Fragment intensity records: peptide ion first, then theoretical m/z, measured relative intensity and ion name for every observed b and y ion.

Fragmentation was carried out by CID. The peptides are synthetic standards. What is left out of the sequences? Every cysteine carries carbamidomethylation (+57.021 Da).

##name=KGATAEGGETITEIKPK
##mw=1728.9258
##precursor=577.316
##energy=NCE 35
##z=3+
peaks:
186.634 <30> y3++
215.126 <20> b5++
243.176 <30> y4++
244.166 <160> y2+
336.669 <20> b8++
358.208 <180> b4+
372.261 <110> y3+
401.190 <30> b9++
414.763 <70> y7++
429.246 <70> b5+
451.714 <130> b10++
465.287 <110> y8++
485.345 <420> y4+
508.256 <40> b11++
529.808 <60> y9++
558.288 <260> b6+
586.830 <60> y11++
614.387 <360> y5+
615.310 <120> b7+
623.302 <40> b13++
651.351 <40> y12++
672.331 <70> b8+
679.844 <50> b14++
686.870 <40> y13++
715.435 <999> y6+
737.393 <90> y14++
743.891 <70> b15++
772.912 <130> y15++
792.417 <80> b16++
801.374 <859> b9+
828.519 <140> y7+
902.421 <330> b10+
929.567 <40> y8+
1015.505 <100> b11+
1116.553 <20> b12+
1245.596 <30> b13+
1358.680 <30> b14+

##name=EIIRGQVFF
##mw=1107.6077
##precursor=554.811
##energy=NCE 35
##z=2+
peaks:
166.086 <200> y1+
243.134 <60> b2+
285.174 <40> b5++
313.155 <999> y2+
356.218 <20> b3+
377.206 <10> y6++
398.737 <200> b7++
412.223 <110> y3+
433.748 <30> y7++
472.272 <899> b8++
490.290 <70> y8++
512.319 <110> b4+
540.282 <100> y4+
569.341 <20> b5+
597.303 <50> y5+
697.399 <150> b6+
753.404 <100> y6+
796.468 <809> b7+
866.488 <120> y7+
943.536 <440> b8+

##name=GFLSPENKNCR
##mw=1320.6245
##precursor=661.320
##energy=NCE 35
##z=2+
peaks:
205.097 <60> b2+
318.181 <100> b3+
335.150 <30> y2+
346.169 <20> y5++
405.213 <120> b4+
410.690 <10> y6++
449.193 <120> y3+
459.217 <579> y7++
494.248 <100> b9++
502.733 <609> y8++
559.275 <320> y9++
577.287 <60> y4+
631.309 <30> b6+
632.809 <30> y10++
691.330 <180> y5+
820.373 <70> y6+
873.446 <20> b8+
917.426 <999> y7+
987.489 <60> b9+
1004.458 <360> y8+
1117.542 <40> y9+
1147.520 <20> b10+

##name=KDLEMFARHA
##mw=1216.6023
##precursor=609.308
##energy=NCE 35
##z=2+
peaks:
227.114 <70> y2+
244.129 <50> b2+
357.213 <30> b3+
382.686 <10> b6++
383.215 <80> y3+
454.252 <110> y4+
486.256 <60> b4+
487.747 <110> y8++
496.255 <20> b8++
545.261 <330> y9++
564.785 <999> b9++
601.320 <749> y5+
617.296 <30> b5+
732.361 <270> y6+
764.365 <40> b6+
835.402 <50> b7+
861.404 <130> y7+
974.488 <200> y8+
991.503 <120> b8+
1089.515 <230> y9+

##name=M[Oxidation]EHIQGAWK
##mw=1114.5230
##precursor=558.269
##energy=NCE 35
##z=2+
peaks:
277.085 <80> b2+
333.192 <280> y2+
404.229 <40> y3+
414.144 <200> b3+
420.230 <999> y7++
461.251 <400> y4+
484.751 <40> y8++
527.228 <260> b4+
589.309 <440> y5+
655.287 <220> b5+
702.393 <500> y6+
712.308 <60> b6+
783.345 <400> b7+
839.452 <519> y7+
968.495 <40> y8+
969.425 <320> b8+

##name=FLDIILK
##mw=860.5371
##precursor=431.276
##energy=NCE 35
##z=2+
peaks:
147.113 <20> y1+
260.197 <30> y2+
261.160 <250> b2+
373.281 <40> y3+
376.187 <40> b3+
486.365 <40> y4+
489.271 <20> b4+
601.392 <999> y5+
602.355 <320> b5+
714.476 <110> y6+
715.439 <60> b6+